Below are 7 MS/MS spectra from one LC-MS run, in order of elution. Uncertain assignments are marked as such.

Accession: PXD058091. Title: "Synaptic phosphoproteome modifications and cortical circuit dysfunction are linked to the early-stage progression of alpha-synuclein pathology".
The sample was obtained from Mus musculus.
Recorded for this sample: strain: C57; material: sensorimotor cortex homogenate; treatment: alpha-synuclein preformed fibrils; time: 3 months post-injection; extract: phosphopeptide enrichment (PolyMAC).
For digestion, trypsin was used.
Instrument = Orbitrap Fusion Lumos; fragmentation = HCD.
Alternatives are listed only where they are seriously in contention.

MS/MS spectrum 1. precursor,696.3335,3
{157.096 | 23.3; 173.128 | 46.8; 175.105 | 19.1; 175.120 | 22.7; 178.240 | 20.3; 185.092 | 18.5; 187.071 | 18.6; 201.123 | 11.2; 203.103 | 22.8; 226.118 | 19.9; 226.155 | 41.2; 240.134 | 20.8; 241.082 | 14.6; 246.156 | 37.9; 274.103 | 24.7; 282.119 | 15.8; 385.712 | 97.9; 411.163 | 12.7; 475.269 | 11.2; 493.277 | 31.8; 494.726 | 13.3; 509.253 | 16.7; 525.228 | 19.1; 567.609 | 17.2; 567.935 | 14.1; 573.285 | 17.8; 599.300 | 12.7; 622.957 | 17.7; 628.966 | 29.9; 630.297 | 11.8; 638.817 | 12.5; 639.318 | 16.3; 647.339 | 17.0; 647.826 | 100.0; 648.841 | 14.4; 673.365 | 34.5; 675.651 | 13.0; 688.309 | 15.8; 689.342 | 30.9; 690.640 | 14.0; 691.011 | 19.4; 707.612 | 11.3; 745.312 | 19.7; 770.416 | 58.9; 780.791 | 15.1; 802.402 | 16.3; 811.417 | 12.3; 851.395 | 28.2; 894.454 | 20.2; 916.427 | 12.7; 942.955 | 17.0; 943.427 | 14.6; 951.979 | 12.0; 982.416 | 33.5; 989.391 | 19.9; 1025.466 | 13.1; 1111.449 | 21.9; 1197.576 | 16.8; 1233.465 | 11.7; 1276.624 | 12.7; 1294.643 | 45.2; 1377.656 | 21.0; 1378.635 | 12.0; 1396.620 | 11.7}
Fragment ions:
175.120 y1
673.365 y6
770.416 y7
385.712 y7^2
1197.576 y12
599.300 y12^2
1294.643 y13
647.826 y13^2
942.955 y18^2
628.966 y18^3
203.103 b2
1276.624 y13-18
638.817 y13-18^2
639.318 y13-17^2
689.342 y14-98^2
185.092 b2-18
1396.620 b14-18
175.105 a2
274.103 int SGE
688.309 int PSPKT(+79.97)P
Peptide candidates:
* TTPSPKT(+79.97)PPGSGEPPKSGER, probability 0.70
* TTPS(+79.97)PKTPPGSGEPPKSGER, probability 0.15
* other, probability 0.15
Localization is not certain.
Neutral mass: 2085.979 Da

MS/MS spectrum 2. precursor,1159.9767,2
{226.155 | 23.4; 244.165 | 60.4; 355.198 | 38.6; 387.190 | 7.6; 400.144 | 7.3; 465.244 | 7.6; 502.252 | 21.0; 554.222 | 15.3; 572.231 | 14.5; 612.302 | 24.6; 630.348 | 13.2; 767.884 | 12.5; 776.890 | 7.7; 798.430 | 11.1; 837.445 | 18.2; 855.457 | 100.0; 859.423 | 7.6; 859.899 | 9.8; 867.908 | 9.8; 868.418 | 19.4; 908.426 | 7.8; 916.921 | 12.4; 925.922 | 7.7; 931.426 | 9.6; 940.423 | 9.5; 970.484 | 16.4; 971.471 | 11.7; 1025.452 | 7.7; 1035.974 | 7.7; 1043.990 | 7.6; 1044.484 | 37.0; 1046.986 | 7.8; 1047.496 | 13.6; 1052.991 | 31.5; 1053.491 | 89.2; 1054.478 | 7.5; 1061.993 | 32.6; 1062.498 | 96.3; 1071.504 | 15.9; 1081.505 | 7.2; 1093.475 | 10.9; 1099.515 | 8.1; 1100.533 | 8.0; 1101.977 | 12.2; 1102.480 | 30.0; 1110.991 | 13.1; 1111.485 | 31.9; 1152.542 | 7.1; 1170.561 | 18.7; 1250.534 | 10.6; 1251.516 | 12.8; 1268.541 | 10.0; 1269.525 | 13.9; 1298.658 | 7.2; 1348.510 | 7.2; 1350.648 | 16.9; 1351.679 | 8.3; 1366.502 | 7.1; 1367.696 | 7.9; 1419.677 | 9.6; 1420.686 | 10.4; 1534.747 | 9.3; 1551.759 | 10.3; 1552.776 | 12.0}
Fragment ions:
244.165 y2
502.252 y4
630.348 y5
798.430 y7
855.457 y8
970.484 y9
1099.515 y10
1170.561 y11
1298.658 y12
226.155 y2-18
355.198 y3-18
837.445 y8-18
1081.505 y10-18
1152.542 y11-18
1551.759 y15-98
572.231 b6-98
1366.502 b13-98
1110.991 parent-98^2
387.190 int KEE
1111.485 parent-98^2 13C
Peptide candidates:
* ATTDNS(+79.97)PSS(+79.97)KAEDGPAKEEPK, probability 0.55
* ATTDNS(+79.97)PS(+79.97)SKAEDGPAKEEPK, probability 0.25
* AT(+79.97)TDNSPSS(+79.97)KAEDGPAKEEPK, probability 0.05
* ATT(+79.97)DNSPSS(+79.97)KAEDGPAKEEPK, probability 0.05
* other, probability 0.10
Localization is not certain.
Neutral mass: 2317.939 Da

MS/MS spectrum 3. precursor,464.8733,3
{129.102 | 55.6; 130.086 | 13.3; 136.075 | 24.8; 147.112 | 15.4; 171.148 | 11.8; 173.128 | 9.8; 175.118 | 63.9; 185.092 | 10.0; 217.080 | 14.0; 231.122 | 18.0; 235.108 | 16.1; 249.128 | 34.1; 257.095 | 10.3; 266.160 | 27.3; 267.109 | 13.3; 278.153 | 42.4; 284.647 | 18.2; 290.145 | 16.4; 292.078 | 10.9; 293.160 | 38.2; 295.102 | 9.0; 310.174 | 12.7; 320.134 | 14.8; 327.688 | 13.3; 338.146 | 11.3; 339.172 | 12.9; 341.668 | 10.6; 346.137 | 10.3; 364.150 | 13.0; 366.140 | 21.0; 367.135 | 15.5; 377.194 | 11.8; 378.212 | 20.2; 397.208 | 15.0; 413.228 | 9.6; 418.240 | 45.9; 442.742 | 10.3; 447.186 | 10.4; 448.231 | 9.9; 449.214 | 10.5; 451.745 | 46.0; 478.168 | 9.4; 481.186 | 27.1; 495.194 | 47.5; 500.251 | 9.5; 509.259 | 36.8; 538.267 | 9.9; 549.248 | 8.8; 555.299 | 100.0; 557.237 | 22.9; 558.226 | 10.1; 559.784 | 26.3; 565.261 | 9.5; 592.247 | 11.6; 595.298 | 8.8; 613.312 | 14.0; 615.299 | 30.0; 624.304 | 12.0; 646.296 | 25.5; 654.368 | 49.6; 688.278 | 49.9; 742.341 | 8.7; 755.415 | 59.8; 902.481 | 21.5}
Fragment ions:
147.112 y1
310.174 y2
397.208 y3
557.237 y4
688.278 y5
367.135 b3
495.194 b4
592.247 b5
129.102 y1-18
130.086 y1-17
478.168 b4-17
136.075 immonium Y
Peptide candidates:
* DNHQPIMC(+57.02)SYK, probability 0.99
Calculated monoisotopic mass: 1391.5962 Da
Intensity explained: 21%
Neutral mass: 1391.598 Da
Likely interfering peptide: KHEAFETDFTVHKDR, 4+, precursor 465.73. Ions: y1 175.118, b2 266.160, y2 290.145, y3 418.240, y4 555.299, b5 613.312, y5 654.368, y6 755.415, y7 902.481

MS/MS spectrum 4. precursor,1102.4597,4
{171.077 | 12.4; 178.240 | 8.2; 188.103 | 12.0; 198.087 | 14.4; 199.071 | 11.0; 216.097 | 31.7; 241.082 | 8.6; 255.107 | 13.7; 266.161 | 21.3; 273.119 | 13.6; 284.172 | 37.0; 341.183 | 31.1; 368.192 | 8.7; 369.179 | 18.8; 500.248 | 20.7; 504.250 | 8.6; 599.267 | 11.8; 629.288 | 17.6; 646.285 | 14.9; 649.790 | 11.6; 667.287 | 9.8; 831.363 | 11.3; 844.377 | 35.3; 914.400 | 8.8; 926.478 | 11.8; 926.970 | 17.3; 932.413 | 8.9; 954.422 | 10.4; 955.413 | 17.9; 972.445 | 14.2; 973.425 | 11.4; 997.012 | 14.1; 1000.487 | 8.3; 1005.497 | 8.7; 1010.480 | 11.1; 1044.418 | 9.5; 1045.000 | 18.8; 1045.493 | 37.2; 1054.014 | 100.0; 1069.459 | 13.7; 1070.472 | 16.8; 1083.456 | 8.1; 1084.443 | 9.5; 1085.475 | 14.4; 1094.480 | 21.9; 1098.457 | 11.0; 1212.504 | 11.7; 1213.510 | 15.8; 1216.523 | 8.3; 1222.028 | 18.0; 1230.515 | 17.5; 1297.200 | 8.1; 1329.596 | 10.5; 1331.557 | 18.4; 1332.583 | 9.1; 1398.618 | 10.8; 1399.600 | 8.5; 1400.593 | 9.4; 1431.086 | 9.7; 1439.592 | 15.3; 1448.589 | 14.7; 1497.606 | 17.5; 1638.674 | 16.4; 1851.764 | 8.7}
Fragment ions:
284.172 y2
500.248 y4
629.288 y5
844.377 y7
972.445 y8
1230.515 y10
1331.557 y11
1638.674 y14
216.097 b2
273.119 b3
266.161 y2-18
954.422 y8-18
955.413 y8-17
1083.456 y9-18
1084.443 y9-17
1212.504 y10-18
1213.510 y10-17
1497.606 y26-17^2
198.087 b2-18
199.071 b2-17
255.107 b3-18
368.192 b4-18
369.179 b4-17
646.285 b6-18
831.363 b8-18
932.413 b9-98
1069.459 b10-98
599.267 b11-98^2
649.790 b12-98^2
1448.589 b26-17^2
188.103 a2
1070.472 b10-98 13C
Peptide candidates:
* QSGLYDGQT(+79.97)HQTVTNC(+57.02)AQDRESPDGSYTEEQSQESEHK, probability 0.55
* QSGLYDGQTHQTVTNC(+57.02)AQDRES(+79.97)PDGSYTEEQSQESEHK, probability 0.20
* QSGLYDGQTHQT(+79.97)VTNC(+57.02)AQDRESPDGSYTEEQSQESEHK, probability 0.10
* other, probability 0.15
Localization is not certain.
Neutral mass: 4405.810 Da

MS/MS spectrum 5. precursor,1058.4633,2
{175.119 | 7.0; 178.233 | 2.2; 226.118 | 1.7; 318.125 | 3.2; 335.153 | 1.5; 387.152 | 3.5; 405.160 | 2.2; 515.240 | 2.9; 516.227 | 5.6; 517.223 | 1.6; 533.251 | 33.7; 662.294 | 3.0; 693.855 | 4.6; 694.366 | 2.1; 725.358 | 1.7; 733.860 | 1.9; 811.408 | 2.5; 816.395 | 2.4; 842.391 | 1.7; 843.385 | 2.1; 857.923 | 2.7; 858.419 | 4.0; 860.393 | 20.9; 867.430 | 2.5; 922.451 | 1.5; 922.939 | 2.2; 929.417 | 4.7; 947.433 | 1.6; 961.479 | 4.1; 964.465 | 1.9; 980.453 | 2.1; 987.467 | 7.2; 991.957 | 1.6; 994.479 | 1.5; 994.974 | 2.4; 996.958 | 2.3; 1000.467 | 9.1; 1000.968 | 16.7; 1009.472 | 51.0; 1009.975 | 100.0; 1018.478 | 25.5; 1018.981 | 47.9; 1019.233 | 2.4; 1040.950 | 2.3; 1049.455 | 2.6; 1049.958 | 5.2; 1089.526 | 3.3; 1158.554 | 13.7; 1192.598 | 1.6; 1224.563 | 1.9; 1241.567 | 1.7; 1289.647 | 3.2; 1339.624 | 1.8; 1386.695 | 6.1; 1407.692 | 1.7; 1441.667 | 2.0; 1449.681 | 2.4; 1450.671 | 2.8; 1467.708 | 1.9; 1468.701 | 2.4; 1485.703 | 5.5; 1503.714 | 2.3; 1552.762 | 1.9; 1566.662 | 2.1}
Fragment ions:
175.119 y1
335.153 y2
533.251 y4
662.294 y5
860.393 y7
405.160 b4
1089.526 b11
318.125 y2-17
515.240 y4-18
516.227 y4-17
842.391 y7-18
929.417 y8-98
733.860 y14-98^2
857.923 y16-98^2
922.451 y17-98^2
387.152 b4-18
1158.554 b12-98
1485.703 b15-98
1566.662 b15-17
1009.472 parent-98^2
1049.455 parent-18^2
1049.958 parent-17^2
226.118 int GPA
858.419 y16-98^2 13C
1009.975 parent-98^2 13C
Peptide candidates:
* SSETFGPAGVRS(+79.97)PTEPTC(+57.02)R, probability 0.98
Calculated monoisotopic mass: 2114.9092 Da
Intensity explained: 60%
Neutral mass: 2114.912 Da

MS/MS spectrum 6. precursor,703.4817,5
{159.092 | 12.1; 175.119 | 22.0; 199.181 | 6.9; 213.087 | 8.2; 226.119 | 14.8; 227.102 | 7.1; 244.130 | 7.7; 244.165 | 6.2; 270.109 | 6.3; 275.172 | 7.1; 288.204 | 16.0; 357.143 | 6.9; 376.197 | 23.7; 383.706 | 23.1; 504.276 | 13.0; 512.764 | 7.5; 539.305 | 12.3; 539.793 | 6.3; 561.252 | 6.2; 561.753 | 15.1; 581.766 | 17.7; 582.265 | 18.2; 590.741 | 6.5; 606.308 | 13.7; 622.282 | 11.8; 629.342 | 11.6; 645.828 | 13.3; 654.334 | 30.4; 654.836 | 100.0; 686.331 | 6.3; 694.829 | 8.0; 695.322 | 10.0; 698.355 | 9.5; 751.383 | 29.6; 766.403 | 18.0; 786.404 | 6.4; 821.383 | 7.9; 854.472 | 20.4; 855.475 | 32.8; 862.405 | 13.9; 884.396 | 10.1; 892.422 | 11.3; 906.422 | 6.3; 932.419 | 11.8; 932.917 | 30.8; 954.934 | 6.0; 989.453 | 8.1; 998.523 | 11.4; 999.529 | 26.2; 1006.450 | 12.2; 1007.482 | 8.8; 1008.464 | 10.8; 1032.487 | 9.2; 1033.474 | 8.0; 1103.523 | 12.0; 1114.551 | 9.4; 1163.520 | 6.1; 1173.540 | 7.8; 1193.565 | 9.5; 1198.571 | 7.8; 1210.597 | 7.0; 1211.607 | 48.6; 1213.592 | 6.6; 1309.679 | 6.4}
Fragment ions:
175.119 y1
288.204 y2
539.305 y5
654.334 y6
751.383 y7
376.197 y7^2
Peptide candidates:
* SNT(+79.97)PMGDKDDDDDDDADEKMQSSGIPDGGHIR, probability 0.30
* S(+79.97)NTPMGDKDDDDDDDADEKMQSSGIPDGGHIR, probability 0.15
* SNTPMGDKDDDDDDDADEKMQSS(+79.97)GIPDGGHIR, probability 0.10
* SNTPMGDKDDDDDDDADEKMQS(+79.97)SGIPDGGHIR, probability 0.05
* other, probability 0.40
Localization is not certain.
Neutral mass: 3512.372 Da

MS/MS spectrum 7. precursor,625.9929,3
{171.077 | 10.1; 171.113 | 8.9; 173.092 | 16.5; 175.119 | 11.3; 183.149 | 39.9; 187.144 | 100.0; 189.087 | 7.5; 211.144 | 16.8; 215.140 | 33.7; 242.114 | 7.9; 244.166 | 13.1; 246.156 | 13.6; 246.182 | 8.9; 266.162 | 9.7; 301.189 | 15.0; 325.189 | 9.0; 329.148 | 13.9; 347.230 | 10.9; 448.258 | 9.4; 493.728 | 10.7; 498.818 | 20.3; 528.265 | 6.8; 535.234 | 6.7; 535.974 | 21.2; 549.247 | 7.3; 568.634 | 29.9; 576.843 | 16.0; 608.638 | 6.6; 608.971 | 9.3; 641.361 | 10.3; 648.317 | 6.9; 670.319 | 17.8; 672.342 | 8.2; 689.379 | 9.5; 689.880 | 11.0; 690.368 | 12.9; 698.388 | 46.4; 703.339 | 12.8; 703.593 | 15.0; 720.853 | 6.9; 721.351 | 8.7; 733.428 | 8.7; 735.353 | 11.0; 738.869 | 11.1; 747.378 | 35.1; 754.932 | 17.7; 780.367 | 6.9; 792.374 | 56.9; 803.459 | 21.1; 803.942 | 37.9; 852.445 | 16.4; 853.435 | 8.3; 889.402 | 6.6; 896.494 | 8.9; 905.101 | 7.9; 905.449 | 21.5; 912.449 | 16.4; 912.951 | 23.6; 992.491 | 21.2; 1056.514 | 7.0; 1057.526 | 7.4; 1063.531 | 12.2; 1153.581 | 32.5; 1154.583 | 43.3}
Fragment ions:
246.182 y2
347.230 y3
498.818 y9^2
747.378 y13^2
852.445 y15^2
568.634 y15^3
173.092 b2
215.140 y4-17^2
641.361 y12-98^2
698.388 y13-98^2
738.869 y13-17^2
754.932 y14-98^2
803.459 y15-98^2
325.189 int PLN
Peptide candidates:
* ATPLNSES(+79.97)PVRTPVTVK, probability 0.65
* ATPLNS(+79.97)ESPVRTPVTVK, probability 0.20
* other, probability 0.15
Localization is not certain.
Neutral mass: 1874.957 Da
Likely interfering peptide: TLTPGGHAEHDGKPFC(+57.02)HKPC(+57.02)YATLFGPK, 5+, precursor 625.50. Ions: y2 244.166, y3 301.189, y4 448.258, y7 733.428, y8 896.494, y10 1153.581